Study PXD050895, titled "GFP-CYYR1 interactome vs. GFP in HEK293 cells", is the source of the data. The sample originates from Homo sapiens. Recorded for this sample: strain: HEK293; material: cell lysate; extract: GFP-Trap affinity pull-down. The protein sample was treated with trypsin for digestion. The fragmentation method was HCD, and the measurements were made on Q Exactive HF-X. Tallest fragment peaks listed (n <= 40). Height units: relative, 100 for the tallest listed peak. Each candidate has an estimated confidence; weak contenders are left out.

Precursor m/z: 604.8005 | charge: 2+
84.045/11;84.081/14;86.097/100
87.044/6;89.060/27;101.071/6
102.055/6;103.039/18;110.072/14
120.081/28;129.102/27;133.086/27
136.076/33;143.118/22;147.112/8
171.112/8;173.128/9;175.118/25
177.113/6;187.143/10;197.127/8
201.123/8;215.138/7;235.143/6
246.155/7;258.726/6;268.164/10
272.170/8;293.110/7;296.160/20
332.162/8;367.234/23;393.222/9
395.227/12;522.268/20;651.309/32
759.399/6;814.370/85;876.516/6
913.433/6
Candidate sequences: {"(-17.03)-QLAVYEEFAR": "99%"}
Modified residues: cyclisation to pyroglutamate on the N-terminus
Molecular formula: C56H81N13O17
Theoretical neutral mass: 1207.5873 Da
Intensity explained: 68%
Cleavages seen: 7 of 9
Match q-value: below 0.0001
Observed mass: 1207.586 Da
Order taken from the database: Q1-A3
Labelled peaks: [(86.097, "immonium L/I"), (814.370, "y6"), (136.076, "immonium Y"), (651.309, "y5"), (120.081, "immonium F"), (175.118, "y1"), (367.234, "a4"), (143.118, "int(AV-28)"), (296.160, "b3"), (522.268, "y4"), (395.227, "b4"), (84.045, "a1"), (268.164, "a3"), (393.222, "y3"), (171.112, "int(AV)"), (197.127, "a2"), (293.110, "int(YE)"), (246.155, "y2"), (101.071, "immonium Q"), (102.055, "immonium E"), (913.433, "y7")]